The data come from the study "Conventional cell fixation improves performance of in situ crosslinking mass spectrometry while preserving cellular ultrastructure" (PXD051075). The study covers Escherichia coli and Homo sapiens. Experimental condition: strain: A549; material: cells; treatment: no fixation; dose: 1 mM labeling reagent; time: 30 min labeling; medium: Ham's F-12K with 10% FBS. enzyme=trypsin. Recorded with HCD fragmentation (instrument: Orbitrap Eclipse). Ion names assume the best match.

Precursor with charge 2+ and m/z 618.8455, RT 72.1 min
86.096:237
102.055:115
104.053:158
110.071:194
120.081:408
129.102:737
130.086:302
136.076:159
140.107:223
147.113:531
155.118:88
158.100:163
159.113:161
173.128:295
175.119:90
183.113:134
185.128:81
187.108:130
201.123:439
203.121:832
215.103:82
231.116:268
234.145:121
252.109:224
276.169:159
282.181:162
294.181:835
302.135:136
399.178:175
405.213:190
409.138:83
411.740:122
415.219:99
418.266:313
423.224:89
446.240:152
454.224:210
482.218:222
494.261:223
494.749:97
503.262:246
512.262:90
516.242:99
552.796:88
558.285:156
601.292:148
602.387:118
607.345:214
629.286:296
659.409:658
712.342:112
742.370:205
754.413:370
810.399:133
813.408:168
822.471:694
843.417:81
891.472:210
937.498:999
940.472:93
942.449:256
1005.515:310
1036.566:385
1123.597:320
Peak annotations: 147.113 = y(1), 234.145 = y(2), 418.266 = y(3), 602.387 = y(4), 659.409 = y(5), 822.471 = y(6), 411.740 = y(6)²⁺, 937.498 = y(7), 1036.566 = y(8), 1123.597 = y(9), 201.123 = b(2), 415.219 = b(4), 129.102 = y(1)-H2O, 130.086 = y(1)-NH3, 183.113 = b(2)-H2O, 282.181 = b(3)-H2O, 173.128 = a(2), 302.135 = internal SVD, 405.213 = internal YGK(+56.03), 86.096 = imm(L/I), 136.076 = imm(Y)
Candidate sequences:
- LSVDYGK(+56.03)K(+56.03)SK (good)
Modifications: propionylation on K7 and propionylation on K8
Elemental formula: C56H93N13O18
Calculated monoisotopic mass: 1235.6762 Da
Precursor error: +0.2 ppm
Cleavages seen: 9 of 9
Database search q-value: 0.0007
Observed mass: 1235.676 Da